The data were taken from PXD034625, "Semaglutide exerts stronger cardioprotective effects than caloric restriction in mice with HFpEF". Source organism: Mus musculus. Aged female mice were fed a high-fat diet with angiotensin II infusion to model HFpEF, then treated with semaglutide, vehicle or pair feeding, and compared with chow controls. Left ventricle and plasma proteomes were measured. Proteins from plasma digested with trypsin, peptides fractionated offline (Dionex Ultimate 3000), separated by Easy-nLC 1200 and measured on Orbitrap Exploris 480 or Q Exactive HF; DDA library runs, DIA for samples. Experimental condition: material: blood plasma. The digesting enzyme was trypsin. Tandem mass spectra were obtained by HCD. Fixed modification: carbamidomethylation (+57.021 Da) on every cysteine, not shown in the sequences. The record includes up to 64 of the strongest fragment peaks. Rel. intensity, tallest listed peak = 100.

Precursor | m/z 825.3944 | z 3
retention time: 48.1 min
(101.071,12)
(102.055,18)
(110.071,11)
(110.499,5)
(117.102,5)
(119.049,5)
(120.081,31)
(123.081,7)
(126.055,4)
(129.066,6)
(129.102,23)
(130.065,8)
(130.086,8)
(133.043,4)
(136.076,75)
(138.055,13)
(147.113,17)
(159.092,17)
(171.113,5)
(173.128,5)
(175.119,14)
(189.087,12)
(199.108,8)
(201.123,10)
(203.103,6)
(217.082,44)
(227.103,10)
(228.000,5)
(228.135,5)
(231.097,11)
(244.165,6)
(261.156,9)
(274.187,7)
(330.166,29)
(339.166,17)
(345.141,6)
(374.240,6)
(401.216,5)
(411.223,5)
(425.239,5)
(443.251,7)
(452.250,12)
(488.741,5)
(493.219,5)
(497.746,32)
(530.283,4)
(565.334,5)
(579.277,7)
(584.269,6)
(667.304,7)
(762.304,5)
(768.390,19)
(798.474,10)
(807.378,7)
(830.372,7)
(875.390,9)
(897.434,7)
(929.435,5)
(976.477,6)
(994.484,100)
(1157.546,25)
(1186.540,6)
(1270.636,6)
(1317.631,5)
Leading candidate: SEILSGSWSEQLYPEGTQATYK (prob. 99%)
Chemical formula: C110H164N26O39; Calculated mass: 2473.1649 Da; Precursor error: -1.4 ppm; Matched intensity: 68%; Taxon: Mus musculus; Measured neutral mass: 2473.161 Da; Termini: one end was not made by the enzyme; Order taken from the database: S1-E2, G6-Q11, G16-A19, T20-Y21
Peak assignments: {"Imm-Q": 101.07, "Imm-E": 102.06, "y_1-18": 129.10, "y_1-17": 130.09, "Imm-Y": 136.08, "y_1": 147.11, "Imm-W": 159.09, "int LS-28": 173.13, "a_2": 189.09, "int PE-28": 199.11, "int LS": 201.12, "b_2": 217.08, "int PE": 227.10, "b_3": 330.17, "int SEQ": 345.14, "y_3": 411.22, "b_4-18": 425.24, "b_4": 443.25, "y_9-18^2+": 488.74, "y_9^2+": 497.75, "b_5": 530.28, "y_10^2+": 579.28, "int PEGTQA": 584.27, "y_7": 768.39, "y_8": 897.43, "b_9-18": 929.44, "y_9-18": 976.48, "y_9": 994.48, "y_10": 1157.55, "b_11-18": 1186.54, "y_11": 1270.64, "b_12": 1317.63}